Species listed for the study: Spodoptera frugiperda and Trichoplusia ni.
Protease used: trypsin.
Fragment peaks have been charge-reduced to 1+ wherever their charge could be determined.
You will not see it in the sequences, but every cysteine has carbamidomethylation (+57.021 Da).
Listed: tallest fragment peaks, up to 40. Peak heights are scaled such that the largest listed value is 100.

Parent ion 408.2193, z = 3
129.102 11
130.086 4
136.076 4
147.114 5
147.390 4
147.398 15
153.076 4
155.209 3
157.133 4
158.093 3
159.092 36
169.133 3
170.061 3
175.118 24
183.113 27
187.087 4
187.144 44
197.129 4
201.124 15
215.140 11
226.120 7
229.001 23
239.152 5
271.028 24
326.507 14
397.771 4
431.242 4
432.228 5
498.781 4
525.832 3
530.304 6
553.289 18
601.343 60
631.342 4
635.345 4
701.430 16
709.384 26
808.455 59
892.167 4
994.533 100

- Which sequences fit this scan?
  EVWVRPSGHR, 98%

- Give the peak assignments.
  158.093 → y1-NH3
159.092 → imm W
175.118 → y1
201.124 → a2
553.289 → y5
709.384 → y6
808.455 → y7
994.533 → y8

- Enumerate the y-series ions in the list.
  y1, y5, y6, y7 and y8.

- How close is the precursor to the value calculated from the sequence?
  Theoretical m/z = 408.2195, thus error = -0.5 ppm.

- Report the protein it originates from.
  Telomerase-binding protein EST1A isoform X1 (LOC118266736, A0A9R0D0I1, Spodoptera frugiperda), residues 1083 to 1092 (not unique: other genes encoding it, 2).